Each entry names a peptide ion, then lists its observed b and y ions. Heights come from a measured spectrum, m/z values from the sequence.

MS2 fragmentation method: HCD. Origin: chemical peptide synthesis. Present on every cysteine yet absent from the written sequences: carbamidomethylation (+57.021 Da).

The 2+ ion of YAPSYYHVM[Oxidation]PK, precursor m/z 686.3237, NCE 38
* (244.166,100) y2
* (391.201,58) y3
* (627.328,48) y5
* (790.392,34) y6
* (490.269,32) y4
* (1040.487,27) y8
* (569.273,24) y9++
* (235.108,23) b2
* (147.113,22) y1
* (953.455,20) y7
* (520.747,16) y8++
* (395.699,13) y6++
* (314.168,12) y5++
* (477.231,11) y7++
* (1137.540,10) y9
* (332.160,1) b3

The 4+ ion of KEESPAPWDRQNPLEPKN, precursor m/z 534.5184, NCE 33
* (474.219,100) b4
* (358.208,90) y3
* (642.309,44) b6
* (498.588,44) y12+++
* (747.378,42) y12++
* (719.839,34) b12++
* (133.061,20) y1
* (698.852,17) y11++
* (261.156,15) y2
* (487.251,15) y4
* (286.140,15) b5++
* (349.198,13) y6++
* (605.812,11) y10++
* (739.362,10) b7
* (697.388,7) y6
* (470.248,6) y8++
* (387.187,6) b3
* (258.145,6) b2
* (600.335,4) y5
* (662.818,4) b11++
* (548.299,3) y9++
* (571.272,3) b5
* (321.658,3) b6++
* (244.129,3) y4++
* (480.229,2) b12+++
* (237.613,1) b4++
* (370.185,1) b7++
* (782.897,1) y13++
* (824.908,1) b14++
* (811.431,1) y7
* (179.608,1) y3++
* (463.224,1) b8++
* (404.211,1) y10+++
* (131.081,1) y2++

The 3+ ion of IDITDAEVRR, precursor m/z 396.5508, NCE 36
* (315.688,100) y5++
* (175.119,55) y1
* (423.725,46) y7++
* (480.267,42) y8++
* (537.781,29) y9++
* (229.118,29) b2
* (215.648,26) y3++
* (846.443,13) y7
* (373.201,12) y6++
* (430.288,11) y3
* (630.368,10) y5
* (745.395,9) y6
* (559.331,4) y4
* (280.169,3) y4++
* (331.220,3) y2
* (507.267,2) b9++